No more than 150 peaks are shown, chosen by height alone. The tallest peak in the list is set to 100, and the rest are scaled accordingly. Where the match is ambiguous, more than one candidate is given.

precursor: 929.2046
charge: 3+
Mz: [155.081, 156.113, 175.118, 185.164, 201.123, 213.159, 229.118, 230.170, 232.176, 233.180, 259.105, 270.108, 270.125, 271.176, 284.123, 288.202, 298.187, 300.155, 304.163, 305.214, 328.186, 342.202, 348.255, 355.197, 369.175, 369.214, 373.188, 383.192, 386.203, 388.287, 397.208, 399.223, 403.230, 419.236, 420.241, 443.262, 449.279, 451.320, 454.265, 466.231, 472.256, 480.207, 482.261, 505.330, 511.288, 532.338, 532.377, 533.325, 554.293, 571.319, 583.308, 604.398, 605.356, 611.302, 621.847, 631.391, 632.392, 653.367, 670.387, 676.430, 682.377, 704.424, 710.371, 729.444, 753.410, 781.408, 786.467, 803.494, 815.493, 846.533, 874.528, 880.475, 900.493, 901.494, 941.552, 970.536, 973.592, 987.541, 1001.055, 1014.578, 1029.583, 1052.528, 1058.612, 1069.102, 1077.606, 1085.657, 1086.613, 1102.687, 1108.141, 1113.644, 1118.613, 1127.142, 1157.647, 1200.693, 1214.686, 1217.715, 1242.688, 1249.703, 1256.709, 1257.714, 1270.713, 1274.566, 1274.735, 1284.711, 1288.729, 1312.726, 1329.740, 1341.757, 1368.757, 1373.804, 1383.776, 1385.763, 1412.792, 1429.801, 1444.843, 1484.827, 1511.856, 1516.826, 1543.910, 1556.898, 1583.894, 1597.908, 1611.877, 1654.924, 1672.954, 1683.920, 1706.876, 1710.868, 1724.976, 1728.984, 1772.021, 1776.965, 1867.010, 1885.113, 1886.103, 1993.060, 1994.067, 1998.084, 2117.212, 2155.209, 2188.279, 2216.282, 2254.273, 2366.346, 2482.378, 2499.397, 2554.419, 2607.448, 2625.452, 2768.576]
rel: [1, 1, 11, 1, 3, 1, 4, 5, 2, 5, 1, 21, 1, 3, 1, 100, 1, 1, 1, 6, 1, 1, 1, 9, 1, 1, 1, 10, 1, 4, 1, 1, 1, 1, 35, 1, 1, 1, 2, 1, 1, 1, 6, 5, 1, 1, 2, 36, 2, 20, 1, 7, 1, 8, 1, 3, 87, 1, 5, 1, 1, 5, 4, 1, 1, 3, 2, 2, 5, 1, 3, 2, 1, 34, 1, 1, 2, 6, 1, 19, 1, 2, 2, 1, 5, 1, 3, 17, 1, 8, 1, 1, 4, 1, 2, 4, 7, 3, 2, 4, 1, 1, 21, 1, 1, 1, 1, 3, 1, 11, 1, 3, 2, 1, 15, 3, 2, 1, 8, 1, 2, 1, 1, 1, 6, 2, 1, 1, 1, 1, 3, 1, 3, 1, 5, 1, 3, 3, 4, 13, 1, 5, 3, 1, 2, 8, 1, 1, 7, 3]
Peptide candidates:
1. [TMTpro]-DIVPGDIVEVAVGDK[TMTpro]VPADIR | about even, 50%
2. [TMTpro]-DIVPGDIVEVAVGDK[TMTpro]VPADLR | about even, 50%
Mass alone cannot separate the I and L versions.
Observed mass: 2784.592 Da
Peak assignments (best match): 175.118 y(1)+ | 288.202 y(2)+ | 403.230 y(3)+ | 571.319 y(5)+ | 670.387 y(6)+ | 1102.687 y(7)+ | 1217.715 y(8)+ | 1274.735 y(9)+ | 1373.804 y(10)+ | 1444.843 y(11)+ | 1543.910 y(12)+ | 1672.954 y(13)+ | 1772.021 y(14)+ | 1885.113 y(15)+ | 1077.606 y(18)++ | 1127.142 y(19)++ | 2366.346 y(20)+ | 420.241 b(1)+ | 533.325 b(2)+ | 632.392 b(3)+ | 729.444 b(4)+ | 786.467 b(5)+ | 901.494 b(6)+ | 1014.578 b(7)+ | 1113.644 b(8)+ | 1242.688 b(9)+ | 1341.757 b(10)+ | 1412.792 b(11)+ | 1511.856 b(12)+ | 1683.920 b(14)+ | 1058.612 b(15)++ | 1108.141 b(16)++ | 1249.703 b(19)++ | 271.176 y(2)-NH3+ | 386.203 y(3)-NH3+ | 554.293 y(5)-NH3+ | 653.367 y(6)-NH3+ | 1085.657 y(7)-NH3+ | 1200.693 y(8)-NH3+ | 1257.714 y(9)-NH3+ | 1069.102 y(18)-NH3++ | 505.330 a(2)+ | 604.398 a(3)+ | 1214.686 a(9)+ | 155.081 int(PG) | 185.164 int(IV-CO) | 201.123 int(DI-CO) | 213.159 int(IV) | 229.118 int(DI) | 270.108 int(PGD) | 284.123 int(PAD) | 300.155 int(EVA) | 328.186 int(DIV) | 342.202 int(IVE) | 369.175 int(VPGD) | 383.192 int(PGDI) | 397.208 int(PADI) | 399.223 int(VEVA) | 482.261 int(PGDIV) | 532.377 int(K[TMTpro]V) | 605.356 int(GDK[TMTpro]) | 611.302 int(PGDIVE) | 704.424 int(VGDK[TMTpro]) | 305.214 tag ion

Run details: Sample: Mus musculus. Recorded for this sample: strain: C57BL/6J; genotype: wild type; mixed in run: ages 6, 15, 24 and 30 months. Enzymatic digestion was performed using trypsin. Acquired on Orbitrap Fusion Lumos.